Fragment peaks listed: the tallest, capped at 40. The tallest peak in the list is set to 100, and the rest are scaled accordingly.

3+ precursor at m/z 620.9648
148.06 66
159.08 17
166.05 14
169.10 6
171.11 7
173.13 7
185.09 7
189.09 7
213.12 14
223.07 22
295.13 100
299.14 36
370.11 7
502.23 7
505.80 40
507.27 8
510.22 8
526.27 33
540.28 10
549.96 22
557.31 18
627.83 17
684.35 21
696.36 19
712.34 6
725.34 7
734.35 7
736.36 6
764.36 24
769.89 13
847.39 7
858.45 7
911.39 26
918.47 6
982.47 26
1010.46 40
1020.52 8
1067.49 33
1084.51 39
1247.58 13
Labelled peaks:
148.06 y1 +E
295.13 y2 +F
502.23 b4
764.36 b6 +VY
911.39 b7 +M[Oxidation]
1010.46 b8 +V
1067.49 b9 +G
734.35 b13(2+)
847.39 b7-CH4SO
725.34 b13-H2O(2+)
189.09 a2
736.36 a6
982.47 a8
Candidates:
* SEERVYM[Oxidation]VGKANSVFE (very strong)
PTMs: oxidation on M7; Precursor error: +0.1 ppm; Intensity explained: 46%; Bonds covered: 8 of 15; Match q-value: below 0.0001; Taxon: Mus musculus; Neutral mass: 1859.873 Da; Order taken from the database: S1-R4, V5-Y6, K10-S13

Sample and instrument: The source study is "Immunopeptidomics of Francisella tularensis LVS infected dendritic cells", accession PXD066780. Protease digestion: not performed. Which instrument? Q Exactive.